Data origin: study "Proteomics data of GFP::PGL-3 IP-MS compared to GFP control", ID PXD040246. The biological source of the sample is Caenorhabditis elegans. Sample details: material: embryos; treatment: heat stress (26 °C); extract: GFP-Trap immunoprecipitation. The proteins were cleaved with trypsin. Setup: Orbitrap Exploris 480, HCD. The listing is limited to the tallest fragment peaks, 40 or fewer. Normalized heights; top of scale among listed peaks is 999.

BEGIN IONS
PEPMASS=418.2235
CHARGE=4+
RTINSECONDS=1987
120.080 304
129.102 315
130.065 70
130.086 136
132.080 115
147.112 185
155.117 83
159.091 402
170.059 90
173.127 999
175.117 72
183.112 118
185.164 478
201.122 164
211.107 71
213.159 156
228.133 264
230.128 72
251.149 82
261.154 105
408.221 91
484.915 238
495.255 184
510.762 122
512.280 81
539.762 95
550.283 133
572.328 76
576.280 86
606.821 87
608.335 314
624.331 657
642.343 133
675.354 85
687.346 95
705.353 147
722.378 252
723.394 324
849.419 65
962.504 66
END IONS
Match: SLWALHLAHEHVEK (confidence 90%)
Molecular formula: C77H116N22O20
Monoisotopic mass: 1668.8736 Da
Precursor error: -5.2 ppm
Cleavages seen: 8 of 13
Observed mass: 1668.865 Da
Order taken from the database: S1-L2, A8-E10, H11-E13
Peak identities: y1 +K (147.112); y4 +HVE (512.280); y7 +AHE (849.419); y8 +L (962.504); y9 2+ +H (550.283); y10 2+ +L (606.821); y11 2+ +A (642.343); b2 +SL (201.122); y1-H2O (129.102); y1-NH3 (130.086); y4-NH3 (495.255); b2-H2O (183.112); a2 (173.127); imm W (159.091)